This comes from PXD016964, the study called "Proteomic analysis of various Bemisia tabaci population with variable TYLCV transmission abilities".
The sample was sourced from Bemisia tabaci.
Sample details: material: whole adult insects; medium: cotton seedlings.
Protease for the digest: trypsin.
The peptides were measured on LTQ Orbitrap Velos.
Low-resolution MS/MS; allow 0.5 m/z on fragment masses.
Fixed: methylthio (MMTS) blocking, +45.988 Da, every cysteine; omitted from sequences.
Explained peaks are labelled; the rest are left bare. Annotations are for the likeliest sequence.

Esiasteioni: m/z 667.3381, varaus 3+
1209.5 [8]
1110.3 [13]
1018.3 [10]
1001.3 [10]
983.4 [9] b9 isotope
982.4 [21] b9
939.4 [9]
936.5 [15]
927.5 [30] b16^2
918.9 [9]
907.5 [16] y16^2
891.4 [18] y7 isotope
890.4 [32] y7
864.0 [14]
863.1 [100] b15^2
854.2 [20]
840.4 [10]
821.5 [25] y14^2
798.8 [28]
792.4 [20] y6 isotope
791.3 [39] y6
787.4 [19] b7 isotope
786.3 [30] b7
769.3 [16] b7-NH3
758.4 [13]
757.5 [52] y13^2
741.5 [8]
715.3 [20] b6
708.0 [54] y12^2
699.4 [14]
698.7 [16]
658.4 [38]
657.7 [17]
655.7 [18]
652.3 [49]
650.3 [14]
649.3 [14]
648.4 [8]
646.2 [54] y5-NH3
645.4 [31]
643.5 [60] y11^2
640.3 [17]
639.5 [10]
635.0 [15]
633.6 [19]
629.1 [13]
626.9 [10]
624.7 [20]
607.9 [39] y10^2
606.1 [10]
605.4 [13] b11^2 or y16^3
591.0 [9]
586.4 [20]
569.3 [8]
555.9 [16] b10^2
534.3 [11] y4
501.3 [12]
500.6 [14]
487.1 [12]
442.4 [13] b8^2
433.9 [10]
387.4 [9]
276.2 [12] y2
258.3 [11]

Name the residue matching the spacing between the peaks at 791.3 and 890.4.
It works out to 99.1, which fits valine (V) (residue mass 99.1).

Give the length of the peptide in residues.
17 residues.

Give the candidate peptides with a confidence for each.
WGDKVEAPVQVKEEEEK
Probability correct: 99%
Could also be: -

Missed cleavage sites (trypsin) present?
2; cleavage was missed after K4 and K12.

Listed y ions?
y2, y4, y6, y7, y10, y11, y12, y13, y14 and y16.

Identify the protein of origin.
Uncharacterized protein (BEMITA_LOCUS1646, A0A9P0A118), residues 268 to 284.